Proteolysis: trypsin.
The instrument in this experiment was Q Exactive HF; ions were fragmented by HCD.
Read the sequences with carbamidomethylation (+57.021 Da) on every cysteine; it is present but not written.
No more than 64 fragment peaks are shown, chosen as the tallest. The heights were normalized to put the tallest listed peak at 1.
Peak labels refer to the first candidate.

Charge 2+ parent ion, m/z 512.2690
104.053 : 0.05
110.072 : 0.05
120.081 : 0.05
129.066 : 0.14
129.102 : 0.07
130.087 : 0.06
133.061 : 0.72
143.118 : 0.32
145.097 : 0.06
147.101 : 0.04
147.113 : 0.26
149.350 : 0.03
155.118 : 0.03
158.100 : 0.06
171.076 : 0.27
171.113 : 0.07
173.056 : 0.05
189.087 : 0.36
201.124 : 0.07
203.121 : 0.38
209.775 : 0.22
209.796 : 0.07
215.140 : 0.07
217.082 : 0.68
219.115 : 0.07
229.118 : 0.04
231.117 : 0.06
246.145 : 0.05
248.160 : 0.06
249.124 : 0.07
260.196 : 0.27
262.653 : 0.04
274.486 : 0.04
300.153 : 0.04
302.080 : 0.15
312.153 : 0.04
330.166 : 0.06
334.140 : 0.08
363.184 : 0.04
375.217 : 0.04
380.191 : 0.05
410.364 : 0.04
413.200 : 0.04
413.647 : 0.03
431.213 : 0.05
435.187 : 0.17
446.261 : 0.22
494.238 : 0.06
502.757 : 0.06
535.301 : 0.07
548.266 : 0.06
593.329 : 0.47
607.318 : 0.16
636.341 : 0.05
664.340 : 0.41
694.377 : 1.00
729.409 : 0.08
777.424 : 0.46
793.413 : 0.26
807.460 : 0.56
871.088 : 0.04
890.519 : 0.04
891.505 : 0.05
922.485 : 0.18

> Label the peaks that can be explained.
147.113 [y_1+ +K] | 260.196 [y_2+ +I] | 446.261 [y_4+ +GE] | 593.329 [y_5+ +F] | 694.377 [y_6+ +T] | 807.460 [y_7+ +I] | 922.485 [y_8+ +D] | 217.082 [b_2+ +TD] | 330.166 [b_3+ +I] | 431.213 [b_4+ +T] | 129.102 [y_1-H2O+] | 130.087 [y_1-NH3+] | 312.153 [b_3-H2O+] | 413.200 [b_4-H2O+] | 189.087 [a_2+] | 201.124 [internal DI-CO] | 215.140 [internal IT] | 229.118 [internal DI] | 249.124 [internal TF] | 300.153 [internal GEI] | 334.140 [internal FGE] | 435.187 [internal TFGE] | 120.081 [imm F]

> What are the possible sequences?
TDITFGEIK
Confidence: 99%